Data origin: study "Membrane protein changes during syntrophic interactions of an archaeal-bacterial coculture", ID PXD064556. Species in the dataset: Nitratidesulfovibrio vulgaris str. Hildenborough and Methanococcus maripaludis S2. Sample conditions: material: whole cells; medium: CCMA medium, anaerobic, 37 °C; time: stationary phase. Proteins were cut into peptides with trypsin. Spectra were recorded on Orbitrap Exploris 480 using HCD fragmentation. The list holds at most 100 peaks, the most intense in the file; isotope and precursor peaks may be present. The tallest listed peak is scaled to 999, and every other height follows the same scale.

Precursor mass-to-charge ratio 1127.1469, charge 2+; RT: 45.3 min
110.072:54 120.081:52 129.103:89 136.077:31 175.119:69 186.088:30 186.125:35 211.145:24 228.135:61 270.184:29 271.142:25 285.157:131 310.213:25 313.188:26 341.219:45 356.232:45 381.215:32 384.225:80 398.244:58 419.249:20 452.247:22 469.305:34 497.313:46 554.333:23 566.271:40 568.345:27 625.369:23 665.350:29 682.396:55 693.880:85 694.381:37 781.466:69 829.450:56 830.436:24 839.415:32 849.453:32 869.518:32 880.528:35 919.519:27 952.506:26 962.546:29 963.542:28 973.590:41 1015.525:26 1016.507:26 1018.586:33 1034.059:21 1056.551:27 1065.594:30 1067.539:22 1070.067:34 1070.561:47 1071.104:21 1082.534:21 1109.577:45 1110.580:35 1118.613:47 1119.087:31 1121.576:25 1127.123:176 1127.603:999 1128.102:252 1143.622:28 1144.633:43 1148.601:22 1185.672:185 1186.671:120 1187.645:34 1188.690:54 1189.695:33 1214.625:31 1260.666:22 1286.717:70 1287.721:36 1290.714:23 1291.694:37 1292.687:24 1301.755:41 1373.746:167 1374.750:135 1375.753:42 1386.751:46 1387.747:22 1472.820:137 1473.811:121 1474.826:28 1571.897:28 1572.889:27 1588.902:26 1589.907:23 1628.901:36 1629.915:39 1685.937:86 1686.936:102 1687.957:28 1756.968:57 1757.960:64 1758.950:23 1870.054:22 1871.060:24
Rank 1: VQGVLAGGVVSTPDVAGTLLLMR (very high)
Elemental formula: C99H173N27O30S | Monoisotopic mass: 2252.2562 Da | Error: +10.2 ppm | Bond coverage: 14 of 22 | Residues whose order the peaks leave open: V1-Q2, P13-D14, V15-L20, L21-M22
Matched peaks: y1 (175.119), y3 (419.249), y9 (973.590), y11 (1185.672), y12 (1286.717), y13 (1373.746), y14 (1472.820), y15 (1571.897), y16 (1628.901), y17 (1685.937), y18 (1756.968), y19 (1870.054), b2 (228.135), b3 (285.157), b4 (384.225), b5 (497.313), b6 (568.345), b7 (625.369), b8 (682.396), b9 (781.466), b10 (880.528), a4 (356.232), parent-NH3(2+) (1118.613), int QG (186.088), int GVL (270.184), int GGVV (313.188), int GVLA (341.219), int QGVL (398.244), y11 13C (1186.671), y12 13C (1287.721), y13 13C (1374.750), y13 13C2 (1375.753), y14 13C (1473.811), y14 13C2 (1474.826), y15 13C (1572.889), y16 13C (1629.915), y17 13C (1686.936), y18 13C (1757.960), y18 13C2 (1758.950), y19 13C (1871.060)